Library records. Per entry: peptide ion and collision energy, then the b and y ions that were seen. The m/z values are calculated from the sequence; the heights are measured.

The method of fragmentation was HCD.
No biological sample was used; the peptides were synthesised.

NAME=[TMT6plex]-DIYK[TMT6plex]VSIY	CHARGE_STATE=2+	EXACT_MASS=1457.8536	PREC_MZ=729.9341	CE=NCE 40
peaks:
345.197,10000 [b1]
582.855,7998 [b6^2+]
489.805,6499 [b4^2+]
458.281,4800 [b2]
539.339,4299 [b5^2+]
621.345,3301 [b3]
639.397,1801 [b7^2+]
838.524,1000 [y5]
1001.587,800 [y6]
1114.671,800 [y7]
978.602,600 [b4]
182.081,500 [y1]
END

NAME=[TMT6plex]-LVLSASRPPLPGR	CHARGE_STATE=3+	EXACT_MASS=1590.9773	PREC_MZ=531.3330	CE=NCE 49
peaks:
343.254,10000 [b1]
442.323,9800 [b2]
175.119,6499 [y1]
636.383,6401 [y6]
329.193,5898 [y3]
539.330,5200 [y5]
555.407,4900 [b3]
642.439,3999 [b4]
478.808,1500 [b7^2+]
713.476,1300 [b5]
800.508,800 [b6]
318.695,700 [y6^2+]
232.140,500 [y2]
270.169,400 [y5^2+]
519.296,200 [y10^2+]
527.335,200 [b8^2+]
575.838,200 [y11^2+]
475.780,100 [y9^2+]
1037.585,100 [y10]
END

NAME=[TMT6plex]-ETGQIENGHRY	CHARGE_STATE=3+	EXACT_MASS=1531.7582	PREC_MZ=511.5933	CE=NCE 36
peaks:
645.341,10000 [b4]
646.306,5000 [y5]
517.282,3999 [b3]
775.348,3899 [y6]
532.263,1801 [y4]
460.260,1400 [b2]
888.432,1000 [y7]
359.213,700 [b1]
758.425,700 [b5]
338.182,600 [y2]
475.241,600 [y3]
887.467,500 [b6]
182.081,200 [y1]
238.124,200 [y3^2+]
266.635,200 [y4^2+]
323.656,200 [y5^2+]
388.178,100 [y6^2+]
END

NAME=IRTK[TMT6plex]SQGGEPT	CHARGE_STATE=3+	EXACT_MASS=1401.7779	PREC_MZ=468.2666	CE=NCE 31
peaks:
593.841,10000 [b9^2+]
217.118,3301 [y2]
529.319,1400 [b8^2+]
472.298,600 [b6^2+]
500.809,300 [b7^2+]
120.066,100 [y1]
408.269,100 [b5^2+]
END

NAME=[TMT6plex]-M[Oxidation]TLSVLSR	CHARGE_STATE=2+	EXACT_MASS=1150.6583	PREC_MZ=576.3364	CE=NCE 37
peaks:
175.119,10000 [y1]
674.420,8901 [y6]
775.467,4299 [y7]
777.438,1801 [b5]
678.369,1500 [b4]
561.336,1400 [y5]
262.151,900 [y2]
377.206,500 [b1]
474.303,500 [y4]
591.337,400 [b3]
375.235,300 [y3]
478.253,300 [b2]
END

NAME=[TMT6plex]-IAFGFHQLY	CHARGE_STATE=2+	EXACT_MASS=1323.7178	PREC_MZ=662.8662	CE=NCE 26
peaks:
515.787,10000 [b7^2+]
572.329,4900 [b8^2+]
451.758,2000 [b6^2+]
765.450,1400 [b5]
902.509,1100 [b6]
560.283,400 [y4]
182.081,300 [y1]
423.224,300 [y3]
618.381,300 [b4]
343.254,100 [b1]
414.291,100 [b2]
561.360,100 [b3]
END

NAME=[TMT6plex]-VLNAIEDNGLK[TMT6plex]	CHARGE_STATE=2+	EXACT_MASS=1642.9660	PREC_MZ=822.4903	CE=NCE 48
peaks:
329.239,10000 [b1]
556.366,6802 [b3]
442.323,4199 [b2]
376.276,3999 [y1]
627.403,3000 [b4]
660.424,1200 [y4]
546.381,1100 [y3]
489.360,900 [y2]
740.487,500 [b5]
775.451,400 [y5]
984.556,400 [b7]
869.529,300 [b6]
904.494,300 [y6]
1017.578,100 [y7]
1098.599,100 [b8]
END

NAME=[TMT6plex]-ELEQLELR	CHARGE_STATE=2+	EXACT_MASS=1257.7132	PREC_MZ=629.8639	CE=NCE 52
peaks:
175.119,10000 [y1]
359.213,8198 [b1]
288.203,5298 [y2]
601.339,4800 [b3]
472.297,4199 [b2]
729.398,1700 [b4]
417.246,300 [y3]
530.330,200 [y4]
658.388,200 [y5]
842.482,100 [b5]
900.515,100 [y7]
END